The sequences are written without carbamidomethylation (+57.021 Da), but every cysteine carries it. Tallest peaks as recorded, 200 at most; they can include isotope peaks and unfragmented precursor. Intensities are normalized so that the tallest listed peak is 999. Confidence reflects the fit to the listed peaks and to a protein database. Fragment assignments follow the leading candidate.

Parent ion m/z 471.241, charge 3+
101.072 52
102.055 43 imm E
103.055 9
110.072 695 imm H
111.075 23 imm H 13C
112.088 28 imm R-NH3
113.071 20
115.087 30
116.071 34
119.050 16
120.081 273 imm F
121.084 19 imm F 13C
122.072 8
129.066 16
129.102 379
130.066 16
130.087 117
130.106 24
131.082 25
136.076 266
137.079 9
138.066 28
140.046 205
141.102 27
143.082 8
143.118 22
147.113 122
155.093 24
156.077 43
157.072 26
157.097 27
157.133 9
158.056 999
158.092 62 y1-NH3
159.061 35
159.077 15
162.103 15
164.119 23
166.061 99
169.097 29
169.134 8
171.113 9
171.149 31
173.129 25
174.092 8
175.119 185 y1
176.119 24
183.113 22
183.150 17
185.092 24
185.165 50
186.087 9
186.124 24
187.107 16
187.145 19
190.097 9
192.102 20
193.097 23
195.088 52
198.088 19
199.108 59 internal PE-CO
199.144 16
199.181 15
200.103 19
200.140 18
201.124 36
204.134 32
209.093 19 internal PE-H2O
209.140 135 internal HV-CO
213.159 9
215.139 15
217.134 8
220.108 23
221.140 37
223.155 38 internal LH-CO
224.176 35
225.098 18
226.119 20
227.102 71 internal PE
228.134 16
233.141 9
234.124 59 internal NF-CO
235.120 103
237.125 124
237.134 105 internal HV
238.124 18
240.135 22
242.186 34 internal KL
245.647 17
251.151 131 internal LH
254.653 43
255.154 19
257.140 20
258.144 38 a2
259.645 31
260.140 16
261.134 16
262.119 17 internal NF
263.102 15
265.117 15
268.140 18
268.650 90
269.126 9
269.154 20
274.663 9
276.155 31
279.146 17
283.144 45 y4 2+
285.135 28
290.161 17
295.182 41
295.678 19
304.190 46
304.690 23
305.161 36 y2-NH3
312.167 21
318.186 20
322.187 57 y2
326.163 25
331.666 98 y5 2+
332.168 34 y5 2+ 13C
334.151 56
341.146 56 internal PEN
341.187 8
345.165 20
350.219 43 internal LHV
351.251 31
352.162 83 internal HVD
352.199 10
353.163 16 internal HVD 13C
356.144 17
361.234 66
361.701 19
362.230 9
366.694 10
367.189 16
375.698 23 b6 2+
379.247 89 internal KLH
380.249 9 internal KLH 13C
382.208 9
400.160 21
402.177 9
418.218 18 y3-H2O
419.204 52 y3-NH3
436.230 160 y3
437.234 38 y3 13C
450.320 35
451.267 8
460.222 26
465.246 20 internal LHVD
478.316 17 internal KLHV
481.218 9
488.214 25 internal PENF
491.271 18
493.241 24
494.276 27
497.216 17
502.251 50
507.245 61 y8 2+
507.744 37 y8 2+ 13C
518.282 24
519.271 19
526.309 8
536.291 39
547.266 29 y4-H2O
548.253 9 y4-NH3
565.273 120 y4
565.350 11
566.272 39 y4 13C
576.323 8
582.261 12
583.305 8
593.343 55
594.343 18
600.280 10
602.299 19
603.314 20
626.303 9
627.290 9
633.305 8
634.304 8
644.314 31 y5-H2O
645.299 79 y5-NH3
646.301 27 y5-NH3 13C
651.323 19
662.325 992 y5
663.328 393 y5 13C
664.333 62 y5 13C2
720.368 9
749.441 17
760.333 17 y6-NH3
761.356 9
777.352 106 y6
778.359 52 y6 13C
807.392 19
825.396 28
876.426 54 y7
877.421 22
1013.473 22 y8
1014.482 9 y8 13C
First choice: [Acetyl]-DKLHVDPENFR
Posterior probability: 0.90
Monoisotopic mass: 1410.6892 Da; Cleavages seen: 8 of 10; Neutral mass: 1410.701 Da; Order taken from the database: D1-L3

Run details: Organism: Homo sapiens. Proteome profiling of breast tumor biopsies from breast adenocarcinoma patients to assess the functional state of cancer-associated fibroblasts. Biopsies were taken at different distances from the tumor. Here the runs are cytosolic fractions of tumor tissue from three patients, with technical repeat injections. Conditions of this sample: material: breast tumor biopsy tissue; clinical group: breast adenocarcinoma. Peptide fragmentation: HCD.